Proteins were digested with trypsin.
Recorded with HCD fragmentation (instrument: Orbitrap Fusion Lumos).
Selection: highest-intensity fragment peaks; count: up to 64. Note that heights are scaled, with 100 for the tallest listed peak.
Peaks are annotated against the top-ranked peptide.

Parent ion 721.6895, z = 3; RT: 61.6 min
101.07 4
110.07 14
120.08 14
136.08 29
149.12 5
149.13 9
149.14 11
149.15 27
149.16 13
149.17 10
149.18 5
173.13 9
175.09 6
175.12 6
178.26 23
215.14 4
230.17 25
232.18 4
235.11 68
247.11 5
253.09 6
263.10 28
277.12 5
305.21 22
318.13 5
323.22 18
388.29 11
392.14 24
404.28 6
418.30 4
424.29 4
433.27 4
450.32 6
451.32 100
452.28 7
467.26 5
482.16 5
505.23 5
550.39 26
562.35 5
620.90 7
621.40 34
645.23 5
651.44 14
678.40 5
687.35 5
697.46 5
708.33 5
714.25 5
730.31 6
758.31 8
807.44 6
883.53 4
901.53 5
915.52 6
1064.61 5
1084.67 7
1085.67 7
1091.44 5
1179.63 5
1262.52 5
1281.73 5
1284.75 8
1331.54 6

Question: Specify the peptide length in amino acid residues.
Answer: 15 residues in total.

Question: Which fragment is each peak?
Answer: 110.07 (immonium H), 120.08 (immonium F), 136.08 (immonium Y), 235.11 (a2), 253.09 (int HD), 263.10 (b2), 277.12 (int FE), 305.21 (cleaved tag), 392.14 (b3), 451.32 (y1), 482.16 (int DNHD), 505.23 (b4), 550.39 (y2), 651.44 (y3), 883.53 (y5-H2O), 901.53 (y5), 1064.61 (y6), 1179.63 (y7), 1262.52 (b10), 1331.54 (b11-H2O)

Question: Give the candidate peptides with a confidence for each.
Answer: DFEIIDNHDYSYTVK[TMTpro]
Confidence: almost certain, 99%

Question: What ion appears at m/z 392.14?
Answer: The ion observed at m/z 392.14 is b3. It represents the first 3 residues (DFE), charge 1+.

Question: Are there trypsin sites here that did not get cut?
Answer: Zero.

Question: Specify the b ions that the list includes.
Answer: b2, b3, b4 and b10.

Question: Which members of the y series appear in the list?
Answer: y1, y2, y3, y5, y6 and y7.